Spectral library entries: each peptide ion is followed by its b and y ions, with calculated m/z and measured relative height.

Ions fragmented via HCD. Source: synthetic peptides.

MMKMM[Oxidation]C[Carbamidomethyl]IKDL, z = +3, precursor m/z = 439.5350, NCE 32
132.102	516	y1
247.129	596	y2
263.088	60	b2
375.224	999	y3
391.183	211	b3
488.308	196	y4
522.224	62	b4
527.758	630	y8++
593.279	456	y9++
648.339	314	y5
926.414	430	y7
1054.509	129	y8

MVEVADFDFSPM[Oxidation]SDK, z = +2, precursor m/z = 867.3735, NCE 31
147.113	129	y1
231.116	617	b2
349.172	88	y3
360.159	999	b3
459.227	178	b4
530.264	97	b5
593.260	600	y5
680.292	242	y6
827.360	225	y7
942.387	334	y8
1089.456	278	y9
1141.487	99	b10
1204.483	338	y10
1275.520	505	y11
1374.588	163	y12
1503.631	148	y13

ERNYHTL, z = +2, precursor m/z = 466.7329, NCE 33
132.102	151	y1
233.150	370	y2
286.151	140	b2
350.662	554	b5++
400.194	376	b3
401.186	569	b6++
563.257	999	b4
700.316	417	b5

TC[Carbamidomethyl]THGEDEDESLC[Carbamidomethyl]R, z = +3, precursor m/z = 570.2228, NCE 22
175.119	84	y1
224.620	44	y3++
262.086	103	b2
268.136	110	y4++
332.658	46	y5++
335.150	290	y2
343.632	48	b6++
390.171	85	y6++
401.145	183	b7++
448.234	402	y3
454.693	14	y7++
465.667	294	b8++
500.192	40	b4
512.206	18	y8++
523.180	834	b9++
535.266	999	y4
557.214	23	b5
587.701	479	b10++
605.238	13	y10++
631.217	197	b11++
664.308	425	y5
673.768	40	y11++
686.256	82	b6
687.759	25	b12++
724.291	311	y12++
779.335	371	y6
801.283	145	b7
804.307	141	y13++
908.378	52	y7
930.326	215	b8
1023.405	35	y8
1045.353	220	b9
1174.395	74	b10
1209.469	13	y10
1261.427	32	b11

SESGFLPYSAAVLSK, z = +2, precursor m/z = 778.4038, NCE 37
147.113	77	y1
217.082	509	b2
234.145	261	y2
304.114	118	b3
347.229	268	y3
361.135	135	b4
446.297	249	y4
468.263	96	y9++
508.204	103	b5
517.334	169	y5
588.372	122	y6
621.288	17	b6
675.404	248	y7
838.467	116	y8
935.520	999	y9
1048.604	163	y10
1195.672	17	y11
1252.694	14	y12
1339.726	16	y13

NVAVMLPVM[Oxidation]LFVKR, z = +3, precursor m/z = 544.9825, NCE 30
175.119	197	y1
214.119	759	b2
285.156	375	b3
303.214	39	y2
384.224	56	b4
402.282	55	y3
405.239	50	y6++
503.299	999	y8++
549.351	135	y4
559.841	359	y9++
625.362	496	y10++
662.435	113	y5
674.896	273	y11++
710.414	548	y12++
809.470	111	y6
908.539	50	y7
1005.591	874	y8
1118.675	109	y9
1249.716	92	y10

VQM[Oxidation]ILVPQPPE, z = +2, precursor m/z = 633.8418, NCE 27
148.060	7	y1
228.134	22	b2
245.113	129	y2
342.166	999	y3
375.170	54	b3
488.254	76	b4
567.277	112	y5
601.338	134	b5
666.346	98	y6
700.406	213	b6
797.459	10	b7
925.518	90	b8
1022.570	11	b9

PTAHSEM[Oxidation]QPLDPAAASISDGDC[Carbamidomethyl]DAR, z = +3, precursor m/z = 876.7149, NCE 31
175.119	100	y1
199.108	40	b2
246.156	437	y2
361.183	43	y3
385.661	25	b7++
407.204	93	b4
449.690	244	b8++
498.216	142	b9++
504.706	19	y9++
521.214	208	y4
554.758	32	b10++
612.272	431	b11++
623.278	91	b6
636.241	25	y5
660.798	32	b12++
693.262	544	y6
696.317	148	b13++
703.304	112	y14++
731.835	124	b14++
767.354	44	b15++
770.314	165	b7
808.289	257	y7
817.360	48	y16++
895.321	999	y8
898.372	594	b8
995.425	27	b9
1008.405	281	y9
1095.437	520	y10
1108.509	139	b10
1166.474	308	y11
1223.536	486	b11
1237.511	221	y12
1308.548	65	y13
1405.601	266	y14
1520.628	54	y15

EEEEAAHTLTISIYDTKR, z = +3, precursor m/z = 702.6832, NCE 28
175.119	159	y1
259.092	231	b2
303.214	26	y2
341.680	200	y5++
388.135	32	b3
398.222	108	y6++
404.262	195	y3
441.738	267	y7++
498.280	127	y8++
519.289	344	y4
548.803	57	y9++
656.307	50	b12++
682.352	999	y5
724.399	174	y12++
759.917	170	y13++
795.436	571	y6
796.311	21	b7
859.957	137	y15++
882.468	851	y7
897.358	33	b8
924.479	376	y16++
989.000	42	y17++
995.552	155	y8
1010.443	56	b9
1096.600	181	y9
1111.490	133	b10
1209.684	61	y10

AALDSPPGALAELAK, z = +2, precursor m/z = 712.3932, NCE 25
143.081	86	b2
147.113	49	y1
218.150	51	y2
256.166	112	b3
331.234	64	y3
371.193	164	b4
458.225	262	b5
460.277	36	y4
483.785	477	y10++
527.301	126	y11++
531.314	40	y5
555.277	21	b6
641.356	59	y13++
644.398	54	y6
715.435	16	y7
772.456	40	y8
869.509	352	y9
966.562	999	y10
1053.594	330	y11
1093.552	19	b12
1168.621	312	y12
1206.636	13	b13
1281.705	20	y13

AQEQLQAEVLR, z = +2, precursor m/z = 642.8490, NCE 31
175.119	213	y1
200.103	999	b2
288.203	184	y2
329.146	287	b3
358.208	13	y6++
387.271	231	y3
414.751	25	y7++
457.204	129	b4
478.780	7	y8++
516.314	280	y4
543.301	15	y9++
570.288	115	b5
587.351	728	y5
607.330	10	y10++
715.410	948	y6
769.384	35	b7
828.494	775	y7
898.427	8	b8
956.552	509	y8
997.495	6	b9
1085.595	943	y9
1213.654	5	y10